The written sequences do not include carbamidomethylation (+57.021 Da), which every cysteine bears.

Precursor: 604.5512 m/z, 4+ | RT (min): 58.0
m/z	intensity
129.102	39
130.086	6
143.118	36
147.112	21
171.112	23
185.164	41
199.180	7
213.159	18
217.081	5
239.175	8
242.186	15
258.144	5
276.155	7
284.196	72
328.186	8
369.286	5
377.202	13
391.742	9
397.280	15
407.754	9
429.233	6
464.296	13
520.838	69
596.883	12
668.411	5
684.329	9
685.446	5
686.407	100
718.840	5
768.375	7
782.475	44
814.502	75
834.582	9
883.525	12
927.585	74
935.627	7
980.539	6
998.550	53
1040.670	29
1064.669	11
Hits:
* RPDDSLPVVTNEQGEKFVDNR [tentative]
* LGYGLSGNQDAIDSYNSLRLMK [speculative]
Different peptides fit this precursor.
Ions assigned (top candidate):
- 718.840: y12++
- 768.375: y13++
- 684.329: b6

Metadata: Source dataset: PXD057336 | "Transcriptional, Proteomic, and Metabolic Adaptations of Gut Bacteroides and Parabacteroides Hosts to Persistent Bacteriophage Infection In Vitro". Proteins were digested with trypsin. MS instrument: Orbitrap Exploris 480 | fragmentation: HCD.